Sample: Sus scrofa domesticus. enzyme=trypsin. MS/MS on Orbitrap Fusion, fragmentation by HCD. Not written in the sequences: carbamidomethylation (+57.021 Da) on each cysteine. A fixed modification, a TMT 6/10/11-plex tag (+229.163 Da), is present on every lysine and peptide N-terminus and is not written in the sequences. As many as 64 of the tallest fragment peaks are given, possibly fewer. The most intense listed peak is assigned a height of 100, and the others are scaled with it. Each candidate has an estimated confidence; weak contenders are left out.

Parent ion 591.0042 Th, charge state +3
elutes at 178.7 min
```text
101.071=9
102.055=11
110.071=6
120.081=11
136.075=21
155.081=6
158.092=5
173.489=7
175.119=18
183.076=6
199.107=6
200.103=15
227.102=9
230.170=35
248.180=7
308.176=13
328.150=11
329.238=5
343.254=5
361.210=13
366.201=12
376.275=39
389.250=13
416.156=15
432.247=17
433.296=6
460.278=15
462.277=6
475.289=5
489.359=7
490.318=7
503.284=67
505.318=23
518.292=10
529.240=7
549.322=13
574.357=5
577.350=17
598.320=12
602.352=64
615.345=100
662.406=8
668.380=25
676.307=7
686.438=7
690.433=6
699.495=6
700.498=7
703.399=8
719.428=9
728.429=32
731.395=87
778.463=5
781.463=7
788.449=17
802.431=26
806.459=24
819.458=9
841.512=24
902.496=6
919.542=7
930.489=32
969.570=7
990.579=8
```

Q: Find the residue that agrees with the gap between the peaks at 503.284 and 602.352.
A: The gap amounts to 99.068; the matching residue is valine (V) at residue mass 99.068.

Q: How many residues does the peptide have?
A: Number of residues: 14.

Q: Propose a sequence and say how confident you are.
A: MAAVEAQLLPETLR, 0.99

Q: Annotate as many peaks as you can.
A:
101.071 Q immonium
102.055 E immonium
158.092 y1-NH3
175.119 y1
199.107 int PE-CO
200.103 int AQ
227.102 int PE
230.170 whole tag
308.176 y5^2
328.150 int PET
361.210 b1
389.250 y3
432.247 b2
475.289 a3
503.284 b3
518.292 y4
574.357 a4
598.320 y5-NH3
602.352 b4
615.345 y5
703.399 a5
728.429 y6
731.395 b5
802.431 b6
841.512 y7
902.496 a7
930.489 b7
969.570 y8

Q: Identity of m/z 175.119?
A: m/z: 175.119 | Ion: y1 | Description: the last residue (R), charge 1+

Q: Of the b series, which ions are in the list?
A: b1, b2, b3, b4, b5, b6 and b7.

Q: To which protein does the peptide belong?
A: Serpin domain-containing protein (A0A8D0PGG6), residues 327 to 340; the same sequence is also encoded elsewhere (other genes: 12).

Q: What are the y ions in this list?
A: y1, y3, y4, y5, y6, y7 and y8.